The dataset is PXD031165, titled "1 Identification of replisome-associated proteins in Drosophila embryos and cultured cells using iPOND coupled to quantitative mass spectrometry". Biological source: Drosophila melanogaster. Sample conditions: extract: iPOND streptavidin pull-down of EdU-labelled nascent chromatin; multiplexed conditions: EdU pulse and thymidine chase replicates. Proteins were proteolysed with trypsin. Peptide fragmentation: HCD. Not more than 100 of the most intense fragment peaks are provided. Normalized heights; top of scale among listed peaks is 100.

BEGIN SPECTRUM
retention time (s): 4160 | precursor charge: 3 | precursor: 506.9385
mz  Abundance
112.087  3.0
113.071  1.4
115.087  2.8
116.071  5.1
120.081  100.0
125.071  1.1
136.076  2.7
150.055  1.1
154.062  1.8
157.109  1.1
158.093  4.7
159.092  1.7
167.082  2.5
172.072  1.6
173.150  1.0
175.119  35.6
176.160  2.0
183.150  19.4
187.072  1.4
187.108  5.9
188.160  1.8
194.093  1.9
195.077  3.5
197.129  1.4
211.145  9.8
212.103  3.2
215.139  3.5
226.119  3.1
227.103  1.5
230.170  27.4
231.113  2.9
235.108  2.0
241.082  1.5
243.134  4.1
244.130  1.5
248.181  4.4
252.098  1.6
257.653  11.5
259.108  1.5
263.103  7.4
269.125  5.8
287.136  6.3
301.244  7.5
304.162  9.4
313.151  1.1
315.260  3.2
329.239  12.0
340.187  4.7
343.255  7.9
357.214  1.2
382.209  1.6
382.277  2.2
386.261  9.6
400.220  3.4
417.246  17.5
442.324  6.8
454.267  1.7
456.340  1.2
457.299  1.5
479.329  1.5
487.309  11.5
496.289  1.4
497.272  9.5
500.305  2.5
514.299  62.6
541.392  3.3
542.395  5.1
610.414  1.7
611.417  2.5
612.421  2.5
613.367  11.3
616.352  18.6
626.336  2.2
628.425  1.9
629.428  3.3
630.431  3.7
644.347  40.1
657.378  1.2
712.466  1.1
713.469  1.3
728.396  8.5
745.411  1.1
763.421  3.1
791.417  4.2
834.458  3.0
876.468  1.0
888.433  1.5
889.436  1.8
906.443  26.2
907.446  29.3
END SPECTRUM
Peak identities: 112.087 immonium R-NH3; 120.081 immonium F; 157.109 y1-H2O; 158.093 y1-NH3; 175.119 y1; 183.150 int PL-CO; 187.072 int GE; 197.129 int VP; 211.145 int PL; 215.139 int LE-CO; 230.170 intact tag; 235.108 int FD-CO; 243.134 int LE; 257.653 y4²⁺; 263.103 int FD; 287.136 y2-NH3; 301.244 a1; 304.162 y2; 329.239 b1; 340.187 int PLE; 386.261 b2; 400.220 y3-NH3; 417.246 y3; 487.309 a3; 496.289 y4-H2O; 497.272 y4-NH3; 514.299 y4; 613.367 y5; 616.352 a4; 626.336 b4-H2O; 644.347 b4; 728.396 y6; 763.421 a5; 791.417 b5; 888.433 b6-H2O; 906.443 b6; 907.446 b6 iso1
Best candidate: (tmt)-VGEEFDVPLER - 99%
Modified residues: a TMT 6/10/11-plex tag on the N-terminus
Molecular formula: C65[13C]4H108N15[15N]O22
Share of listed intensity explained: 80%
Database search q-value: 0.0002
Stretches of unproven order: none